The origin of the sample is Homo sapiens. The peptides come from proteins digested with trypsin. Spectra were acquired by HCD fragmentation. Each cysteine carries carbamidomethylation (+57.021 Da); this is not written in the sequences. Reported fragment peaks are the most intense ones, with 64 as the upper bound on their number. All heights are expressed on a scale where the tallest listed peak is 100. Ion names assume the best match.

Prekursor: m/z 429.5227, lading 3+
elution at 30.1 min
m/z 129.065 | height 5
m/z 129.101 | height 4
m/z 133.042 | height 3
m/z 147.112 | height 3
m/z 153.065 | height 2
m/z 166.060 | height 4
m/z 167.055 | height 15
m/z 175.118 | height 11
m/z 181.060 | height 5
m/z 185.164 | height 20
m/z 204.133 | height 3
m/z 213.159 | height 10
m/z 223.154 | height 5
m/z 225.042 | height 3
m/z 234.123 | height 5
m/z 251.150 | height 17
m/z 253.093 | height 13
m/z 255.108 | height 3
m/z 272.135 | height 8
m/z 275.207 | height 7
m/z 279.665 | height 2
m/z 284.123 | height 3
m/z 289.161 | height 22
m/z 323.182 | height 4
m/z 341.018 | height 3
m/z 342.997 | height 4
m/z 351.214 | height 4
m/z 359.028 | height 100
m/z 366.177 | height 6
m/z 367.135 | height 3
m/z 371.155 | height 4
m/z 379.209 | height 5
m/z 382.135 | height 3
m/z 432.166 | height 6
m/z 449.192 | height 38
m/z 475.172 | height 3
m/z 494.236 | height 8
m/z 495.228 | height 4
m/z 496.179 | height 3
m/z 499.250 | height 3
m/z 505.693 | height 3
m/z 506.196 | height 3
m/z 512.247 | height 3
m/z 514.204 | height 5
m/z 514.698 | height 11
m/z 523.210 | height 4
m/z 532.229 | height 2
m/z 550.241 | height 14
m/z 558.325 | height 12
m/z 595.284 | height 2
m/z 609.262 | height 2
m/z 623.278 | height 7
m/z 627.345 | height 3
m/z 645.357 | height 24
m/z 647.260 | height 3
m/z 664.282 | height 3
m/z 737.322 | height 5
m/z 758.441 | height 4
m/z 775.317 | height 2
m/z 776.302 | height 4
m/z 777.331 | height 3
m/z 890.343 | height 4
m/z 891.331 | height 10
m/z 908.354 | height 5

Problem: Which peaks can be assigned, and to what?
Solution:
y1: 175.118
y2: 289.161
y3: 449.192
y4: 550.241
y5: 664.282
y7: 908.354
y8 2+: 523.210
b2: 129.065
b4: 379.209
b5: 494.236
b6: 623.278
b7: 737.322
y2-NH3: 272.135
y3-NH3: 432.166
y4-H2O: 532.229
y5-NH3: 647.260
y6-H2O: 775.317
y6-NH3: 776.302
y7-H2O: 890.343
y7-NH3: 891.331
y8-H2O 2+: 514.204
y8-NH3 2+: 514.698
a4: 351.214
a6: 595.284
internal-LHD: 366.177
internal-HDE: 382.135
internal-HDEN: 496.179
Imm-C(cam): 133.042

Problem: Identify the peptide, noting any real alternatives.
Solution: GALHDENTCNR
Assignment confidence: 99%

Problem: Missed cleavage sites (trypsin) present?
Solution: Zero.